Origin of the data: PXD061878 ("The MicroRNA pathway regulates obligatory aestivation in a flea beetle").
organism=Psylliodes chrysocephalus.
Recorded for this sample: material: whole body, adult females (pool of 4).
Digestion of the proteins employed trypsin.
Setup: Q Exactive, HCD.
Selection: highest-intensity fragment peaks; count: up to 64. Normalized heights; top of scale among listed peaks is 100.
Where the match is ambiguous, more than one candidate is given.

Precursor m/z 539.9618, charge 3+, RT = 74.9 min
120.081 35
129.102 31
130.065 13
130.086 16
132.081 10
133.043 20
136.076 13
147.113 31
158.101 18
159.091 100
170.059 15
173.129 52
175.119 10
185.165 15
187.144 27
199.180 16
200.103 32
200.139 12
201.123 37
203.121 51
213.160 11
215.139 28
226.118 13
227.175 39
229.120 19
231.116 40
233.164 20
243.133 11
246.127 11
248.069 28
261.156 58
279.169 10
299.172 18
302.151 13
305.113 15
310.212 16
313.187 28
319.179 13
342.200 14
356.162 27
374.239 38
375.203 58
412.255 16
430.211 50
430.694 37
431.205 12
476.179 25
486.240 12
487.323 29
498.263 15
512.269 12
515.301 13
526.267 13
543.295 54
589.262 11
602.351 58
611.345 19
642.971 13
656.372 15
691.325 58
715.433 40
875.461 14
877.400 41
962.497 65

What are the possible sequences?
MVAQLISC[Carbamidomethyl]LDILNK - 99%

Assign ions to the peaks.
129.10 -> y1-H2O | 130.09 -> y1-NH3 | 133.04 -> imm(C(cam)) | 147.11 -> y1 | 203.12 -> a2 | 231.12 -> b2 | 261.16 -> y2 | 299.17 -> int. VAQ | 302.15 -> b3 | 313.19 -> int. AQL | 342.20 -> int. LDI | 374.24 -> y3 | 412.26 -> int. VAQL | 430.21 -> b4 | 476.18 -> int. SC[Carbamidomethyl]LD | 487.32 -> y4 | 515.30 -> a5 | 526.27 -> b5-NH3 | 543.30 -> b5 | 602.35 -> y5 | 715.43 -> y6 | 875.46 -> y7 | 962.50 -> y8

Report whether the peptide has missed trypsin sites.
It has none.

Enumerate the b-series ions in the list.
b2, b3, b4 and b5.